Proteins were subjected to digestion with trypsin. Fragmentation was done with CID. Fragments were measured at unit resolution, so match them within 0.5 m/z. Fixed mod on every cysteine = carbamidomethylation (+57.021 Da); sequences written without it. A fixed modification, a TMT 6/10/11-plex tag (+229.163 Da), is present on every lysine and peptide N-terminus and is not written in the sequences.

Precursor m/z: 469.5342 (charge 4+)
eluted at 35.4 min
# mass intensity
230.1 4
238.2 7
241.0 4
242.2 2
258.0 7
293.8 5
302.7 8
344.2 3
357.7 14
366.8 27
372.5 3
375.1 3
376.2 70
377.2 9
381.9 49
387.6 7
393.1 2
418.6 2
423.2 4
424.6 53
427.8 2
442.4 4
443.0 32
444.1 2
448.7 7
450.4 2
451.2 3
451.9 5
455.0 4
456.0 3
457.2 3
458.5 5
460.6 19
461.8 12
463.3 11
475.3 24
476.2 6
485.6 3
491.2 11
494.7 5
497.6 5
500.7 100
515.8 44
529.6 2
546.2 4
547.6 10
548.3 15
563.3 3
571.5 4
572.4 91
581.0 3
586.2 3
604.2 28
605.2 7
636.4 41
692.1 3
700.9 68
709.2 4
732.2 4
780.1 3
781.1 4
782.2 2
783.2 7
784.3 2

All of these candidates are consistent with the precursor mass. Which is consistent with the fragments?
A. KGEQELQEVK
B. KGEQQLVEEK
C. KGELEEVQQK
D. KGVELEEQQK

KGEQELQEVK, option A. Totals of matched b and y ions: 15 for A, 7 for B, 5 for C and 3 for D.

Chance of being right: 99%
Explained peaks: y4++ (366.8), y1 (376.2), y1 isotope (377.2), y2 (475.3), y2 isotope (476.2), b5++ (515.8), b6++ (572.4), y3 (604.2), y3 isotope (605.2), b7++ (636.4), b8++ (700.9)